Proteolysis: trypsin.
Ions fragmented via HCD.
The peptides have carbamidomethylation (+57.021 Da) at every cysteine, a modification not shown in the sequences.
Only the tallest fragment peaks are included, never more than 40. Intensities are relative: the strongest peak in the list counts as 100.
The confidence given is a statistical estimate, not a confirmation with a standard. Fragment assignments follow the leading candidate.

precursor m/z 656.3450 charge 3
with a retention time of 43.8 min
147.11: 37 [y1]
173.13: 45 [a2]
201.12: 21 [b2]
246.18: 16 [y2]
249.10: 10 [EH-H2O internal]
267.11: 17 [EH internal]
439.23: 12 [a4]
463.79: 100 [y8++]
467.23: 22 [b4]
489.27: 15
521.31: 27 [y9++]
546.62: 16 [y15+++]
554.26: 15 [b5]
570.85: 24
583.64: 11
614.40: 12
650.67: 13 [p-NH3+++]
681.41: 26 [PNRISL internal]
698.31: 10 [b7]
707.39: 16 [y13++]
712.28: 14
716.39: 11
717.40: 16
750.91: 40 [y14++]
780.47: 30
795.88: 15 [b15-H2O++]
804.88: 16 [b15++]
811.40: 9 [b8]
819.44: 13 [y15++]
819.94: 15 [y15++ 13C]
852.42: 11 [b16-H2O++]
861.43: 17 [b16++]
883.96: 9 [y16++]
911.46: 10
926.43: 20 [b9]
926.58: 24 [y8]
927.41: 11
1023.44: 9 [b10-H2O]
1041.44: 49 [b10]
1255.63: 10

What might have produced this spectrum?
SLEHSGSLDDPNRISLVK
ID confidence: firm, 99%